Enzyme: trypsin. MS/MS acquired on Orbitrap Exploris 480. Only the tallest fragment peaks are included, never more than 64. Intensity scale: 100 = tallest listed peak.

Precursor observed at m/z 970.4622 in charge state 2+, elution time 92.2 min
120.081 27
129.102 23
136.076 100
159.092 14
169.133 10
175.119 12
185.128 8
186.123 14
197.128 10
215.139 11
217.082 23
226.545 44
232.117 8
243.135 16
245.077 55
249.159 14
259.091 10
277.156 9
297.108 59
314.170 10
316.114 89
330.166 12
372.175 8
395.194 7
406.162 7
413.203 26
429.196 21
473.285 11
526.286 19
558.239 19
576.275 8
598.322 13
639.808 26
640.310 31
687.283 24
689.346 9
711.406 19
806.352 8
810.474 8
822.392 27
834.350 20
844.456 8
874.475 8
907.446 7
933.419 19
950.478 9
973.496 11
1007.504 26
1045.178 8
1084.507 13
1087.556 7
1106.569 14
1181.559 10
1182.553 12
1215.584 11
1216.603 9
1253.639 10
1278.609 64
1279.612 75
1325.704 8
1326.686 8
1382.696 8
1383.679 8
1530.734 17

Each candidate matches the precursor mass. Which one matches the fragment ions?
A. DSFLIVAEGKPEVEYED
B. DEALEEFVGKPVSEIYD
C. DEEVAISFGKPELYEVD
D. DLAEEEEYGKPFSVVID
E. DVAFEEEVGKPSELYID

Answer: B
Counting the matched b and y ions gives 0 for A, 16 for B, 1 for C, 5 for D and 1 for E.

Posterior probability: 0.99
Interpreted peaks:
Imm-F: 120.081
Imm-Y: 136.076
internal-PV-CO: 169.133
internal-AL: 185.128
internal-GK: 186.123
internal-PV: 197.128
internal-LE-CO: 215.139
a2: 217.082
internal-LE: 243.135
b2: 245.077
internal-IY-CO: 249.159
internal-EE: 259.091
internal-IY: 277.156
y2: 297.108
internal-EAL: 314.170
b3: 316.114
internal-SEI: 330.166
internal-LEE: 372.175
internal-EEF: 406.162
internal-PVSE: 413.203
b4: 429.196
internal-PVSEI: 526.286
b5: 558.239
b6: 687.283
internal-PVSEIY: 689.346
a7: 806.352
y7: 822.392
b7: 834.350
b8: 933.419
y8: 950.478
y9: 1007.504
y10: 1106.569
b11: 1215.584
y11: 1253.639
y12: 1382.696
b13-H2O: 1383.679
b14: 1530.734